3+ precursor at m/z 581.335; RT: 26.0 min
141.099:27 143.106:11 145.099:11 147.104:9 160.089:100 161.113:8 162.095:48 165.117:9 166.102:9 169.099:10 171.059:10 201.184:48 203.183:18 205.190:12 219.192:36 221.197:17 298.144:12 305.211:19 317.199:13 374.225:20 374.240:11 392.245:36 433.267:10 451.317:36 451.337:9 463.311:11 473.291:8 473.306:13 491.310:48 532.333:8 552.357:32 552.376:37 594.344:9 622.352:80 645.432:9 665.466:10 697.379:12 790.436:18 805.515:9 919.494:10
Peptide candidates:
#1 [+304.2054]-SVMPAEGTLTK[+304.2054] (prob. 99%)
Elemental formula: C62[13C]14H132N18[15N]2O23S
Bond coverage: 7 of 10
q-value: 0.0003
Source protein: RNA-binding protein 34 (Rbm34, Q8C5L7)
Protein positions: 222-232
Precursor neutral mass: 1740.983 Da
Ion assignments: 305.211: cleaved tag; 392.245: b1; 451.317: y1; 463.311: a2; 473.306: b2-H2O; 491.310: b2; 552.357: y2; 622.352: b3; 790.436: b5; 805.515: y5-H2O; 919.494: b6

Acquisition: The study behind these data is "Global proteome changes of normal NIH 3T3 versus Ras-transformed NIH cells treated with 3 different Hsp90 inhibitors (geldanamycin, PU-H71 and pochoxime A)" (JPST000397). Organism of origin: Mus musculus. The sample: material: cultured fibroblast cells; time: 24 h treatment; medium: DMEM with 10% fetal bovine serum; mixed in run: normal NIH-3T3 and Ras-transformed NIH-3T3 cells treated with vehicle (DMSO), geldanamycin, PU-H71 or pochoxime A. Proteins were subjected to digestion with trypsin. Tandem mass spectra were obtained on TripleTOF 5600.